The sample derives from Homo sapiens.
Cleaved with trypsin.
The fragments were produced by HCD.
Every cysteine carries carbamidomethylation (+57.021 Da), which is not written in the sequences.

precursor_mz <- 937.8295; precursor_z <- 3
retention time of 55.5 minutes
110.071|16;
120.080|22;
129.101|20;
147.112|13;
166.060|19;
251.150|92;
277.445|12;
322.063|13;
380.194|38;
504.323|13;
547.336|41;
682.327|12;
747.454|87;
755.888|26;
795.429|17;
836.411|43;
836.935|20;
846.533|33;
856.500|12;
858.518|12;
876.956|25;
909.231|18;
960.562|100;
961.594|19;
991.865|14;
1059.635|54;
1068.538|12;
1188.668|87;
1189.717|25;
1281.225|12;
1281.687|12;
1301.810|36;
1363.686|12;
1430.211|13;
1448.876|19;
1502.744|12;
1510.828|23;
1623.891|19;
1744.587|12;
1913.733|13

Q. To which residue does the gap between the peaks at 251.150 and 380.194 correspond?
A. The distance between the peaks is 129.044, which fits the residue mass of glutamate (E), 129.043.

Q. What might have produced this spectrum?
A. LHEWTKPENLDFIEVNVSLPRFK, probability 0.99

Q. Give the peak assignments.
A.
Imm-H: 110.07
Imm-F: 120.08
y1-H2O: 129.10
y1: 147.11
b2: 251.15
b3: 380.19
y4: 547.34
b11^2+: 682.33
y6: 747.45
b6: 795.43
y7: 846.53
y8: 960.56
y9: 1059.64
y10: 1188.67
b11: 1363.69

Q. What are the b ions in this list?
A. b2, b3, b6 and b11.

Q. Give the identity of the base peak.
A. You are looking at y8 at m/z 960.562, which corresponds to the last 8 residues (NVSLPRFK), charge 1+.